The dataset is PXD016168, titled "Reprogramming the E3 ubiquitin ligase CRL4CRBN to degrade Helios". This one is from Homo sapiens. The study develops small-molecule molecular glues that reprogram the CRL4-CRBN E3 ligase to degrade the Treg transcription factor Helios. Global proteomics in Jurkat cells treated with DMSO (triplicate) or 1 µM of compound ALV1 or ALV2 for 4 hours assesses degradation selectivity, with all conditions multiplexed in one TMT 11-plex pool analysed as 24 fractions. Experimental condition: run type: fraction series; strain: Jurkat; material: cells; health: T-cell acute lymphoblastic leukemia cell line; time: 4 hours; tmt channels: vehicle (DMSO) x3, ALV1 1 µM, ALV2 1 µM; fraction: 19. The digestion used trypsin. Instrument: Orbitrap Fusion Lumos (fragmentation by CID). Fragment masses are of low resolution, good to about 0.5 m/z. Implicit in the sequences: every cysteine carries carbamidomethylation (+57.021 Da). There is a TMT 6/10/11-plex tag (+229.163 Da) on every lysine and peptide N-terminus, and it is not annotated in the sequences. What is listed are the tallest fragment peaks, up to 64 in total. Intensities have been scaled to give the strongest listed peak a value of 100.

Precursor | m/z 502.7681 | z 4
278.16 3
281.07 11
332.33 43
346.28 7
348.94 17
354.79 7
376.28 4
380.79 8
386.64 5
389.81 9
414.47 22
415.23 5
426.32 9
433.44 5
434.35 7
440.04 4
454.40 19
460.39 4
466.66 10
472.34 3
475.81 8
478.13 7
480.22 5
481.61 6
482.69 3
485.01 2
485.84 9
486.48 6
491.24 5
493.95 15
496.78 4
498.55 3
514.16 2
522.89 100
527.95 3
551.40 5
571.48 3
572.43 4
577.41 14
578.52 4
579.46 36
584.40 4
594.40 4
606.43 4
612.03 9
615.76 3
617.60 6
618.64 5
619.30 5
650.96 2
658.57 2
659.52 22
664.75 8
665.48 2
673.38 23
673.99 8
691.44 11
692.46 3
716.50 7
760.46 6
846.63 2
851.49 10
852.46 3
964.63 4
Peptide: ALYNCIHEDMKR
P(correct): 99%
Modifications: only the fixed ones
Monoisotopic mass: 2007.0436 Da
Mass error: -0.1 ppm
Bonds covered: 8 of 11
Taxon: Homo sapiens
Marked peaks:
mz,ion
332.33,y3(2+)
389.81,y4(2+)
454.40,y5(2+)
522.89,y6(2+)
348.94,y6(3+)
579.46,y7(2+)
659.52,y8(2+)
716.50,y9(2+)
414.47,b2
577.41,b3
691.44,b4
851.49,b5
426.32,b5(2+)
964.63,b6
551.40,b7(2+)
760.46,y4-18
673.38,b9(2+) or b4-18
578.52,b3+i
692.46,b4+i
852.46,b5+i